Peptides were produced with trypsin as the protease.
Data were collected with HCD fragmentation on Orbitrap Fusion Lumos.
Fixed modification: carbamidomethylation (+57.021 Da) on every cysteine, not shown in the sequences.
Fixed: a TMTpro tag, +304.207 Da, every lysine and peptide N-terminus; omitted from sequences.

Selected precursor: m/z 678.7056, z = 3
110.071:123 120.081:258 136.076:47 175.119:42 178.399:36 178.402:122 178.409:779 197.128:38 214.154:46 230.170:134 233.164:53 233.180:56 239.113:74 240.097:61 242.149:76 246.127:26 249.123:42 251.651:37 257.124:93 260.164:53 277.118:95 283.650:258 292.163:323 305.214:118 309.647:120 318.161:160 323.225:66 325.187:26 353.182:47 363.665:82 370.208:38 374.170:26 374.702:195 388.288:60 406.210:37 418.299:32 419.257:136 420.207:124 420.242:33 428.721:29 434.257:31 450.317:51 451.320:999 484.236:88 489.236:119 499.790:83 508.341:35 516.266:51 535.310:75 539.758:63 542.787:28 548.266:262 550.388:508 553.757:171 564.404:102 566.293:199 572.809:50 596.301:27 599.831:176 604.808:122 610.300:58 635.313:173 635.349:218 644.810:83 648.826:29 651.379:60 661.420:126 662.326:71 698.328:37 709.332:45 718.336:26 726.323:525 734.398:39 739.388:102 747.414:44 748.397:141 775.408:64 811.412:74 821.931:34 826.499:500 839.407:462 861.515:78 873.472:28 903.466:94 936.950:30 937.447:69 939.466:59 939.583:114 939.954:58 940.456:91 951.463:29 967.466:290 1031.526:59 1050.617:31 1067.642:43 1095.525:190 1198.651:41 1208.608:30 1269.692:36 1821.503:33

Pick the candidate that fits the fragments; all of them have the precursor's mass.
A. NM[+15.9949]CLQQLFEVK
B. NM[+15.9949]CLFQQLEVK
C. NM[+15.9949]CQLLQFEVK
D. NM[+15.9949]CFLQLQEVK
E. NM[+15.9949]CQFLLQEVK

Answer A: NM[+15.9949]CLQQLFEVK.

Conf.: confident
Interpreted peaks: y1 451.320, b3 726.323, y2 550.388, y4 826.499, b4 839.407, b5 967.466, F immonium 120.081, b2 566.293, b6 1095.525, b1 419.257, y3-H2O 661.420, cleaved tag 305.214, y5 939.583, b5-CH4SO 903.466, a4 811.412, b3-CH4SO 662.326, b4-CH4SO 775.408, a5 939.466, b6-CH4SO 1031.526, y6 1067.642, int(LQQ) 370.208, a3 698.328, y6-NH3 1050.617, b7 1208.608